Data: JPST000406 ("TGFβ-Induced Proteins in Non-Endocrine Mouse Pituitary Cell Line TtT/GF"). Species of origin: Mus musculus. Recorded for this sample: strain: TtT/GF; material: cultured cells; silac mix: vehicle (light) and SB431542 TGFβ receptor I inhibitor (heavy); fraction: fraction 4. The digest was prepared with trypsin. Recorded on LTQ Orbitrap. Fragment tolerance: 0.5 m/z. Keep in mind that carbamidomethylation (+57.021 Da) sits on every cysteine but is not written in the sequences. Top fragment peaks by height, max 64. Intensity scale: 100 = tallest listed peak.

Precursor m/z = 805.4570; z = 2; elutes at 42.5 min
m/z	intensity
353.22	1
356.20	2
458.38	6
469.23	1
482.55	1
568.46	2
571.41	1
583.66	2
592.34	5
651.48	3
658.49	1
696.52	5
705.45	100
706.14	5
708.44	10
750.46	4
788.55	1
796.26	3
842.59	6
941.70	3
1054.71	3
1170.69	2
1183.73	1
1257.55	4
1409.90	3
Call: TVPEELVK[+6.0201]PEELSK[+6.0201] (confidence 99%)
Mods: a heavy SILAC label on K8 and a heavy SILAC label on K14
Elemental formula: C59[13C]12H120N16O25
Calculated mass: 1608.9013 Da
Precursor error: -1.2 ppm
Share of listed intensity explained: 84%
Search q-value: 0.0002
Source protein: Pre-mRNA-processing factor 19 (Prpf19, Q99KP6)
Protein positions: 193-206
Peaks accounted for: 353.22 -> y3 | 592.34 -> y10++ | 651.48 -> b6-H2O | 696.52 -> y12-H2O++ | 705.45 -> y12++ | 708.44 -> y6 | 750.46 -> b7-H2O | 842.59 -> y7 | 941.70 -> y8 | 1054.71 -> y9 | 1257.55 -> b11 | 1409.90 -> y12